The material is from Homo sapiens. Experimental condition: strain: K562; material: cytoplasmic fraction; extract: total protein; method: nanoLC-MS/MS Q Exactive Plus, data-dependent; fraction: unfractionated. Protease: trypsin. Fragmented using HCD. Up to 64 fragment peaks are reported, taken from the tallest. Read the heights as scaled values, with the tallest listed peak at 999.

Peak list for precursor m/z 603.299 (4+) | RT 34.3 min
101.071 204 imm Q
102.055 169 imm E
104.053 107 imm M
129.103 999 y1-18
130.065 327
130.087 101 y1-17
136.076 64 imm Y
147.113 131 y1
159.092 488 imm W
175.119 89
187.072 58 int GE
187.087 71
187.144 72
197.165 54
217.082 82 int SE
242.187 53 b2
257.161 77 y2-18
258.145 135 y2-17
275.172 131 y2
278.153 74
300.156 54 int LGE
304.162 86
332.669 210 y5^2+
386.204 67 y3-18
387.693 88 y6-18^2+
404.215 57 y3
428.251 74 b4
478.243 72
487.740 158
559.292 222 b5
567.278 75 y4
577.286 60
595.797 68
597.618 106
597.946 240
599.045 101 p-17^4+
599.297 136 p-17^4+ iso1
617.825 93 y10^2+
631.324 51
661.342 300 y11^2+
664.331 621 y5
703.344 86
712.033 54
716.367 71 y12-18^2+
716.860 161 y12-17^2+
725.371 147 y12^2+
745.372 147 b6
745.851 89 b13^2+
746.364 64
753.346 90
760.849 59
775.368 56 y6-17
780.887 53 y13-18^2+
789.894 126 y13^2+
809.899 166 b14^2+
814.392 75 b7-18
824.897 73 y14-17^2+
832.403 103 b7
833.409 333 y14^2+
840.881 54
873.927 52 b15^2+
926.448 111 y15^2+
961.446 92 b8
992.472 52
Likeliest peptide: KLGEMWSEQSAKDKQPYEQK
Confidence in the match: secure
Matched intensity: 77%
Bond coverage: 15 of 19
From protein: High mobility group protein B2 (HMGB2, P26583)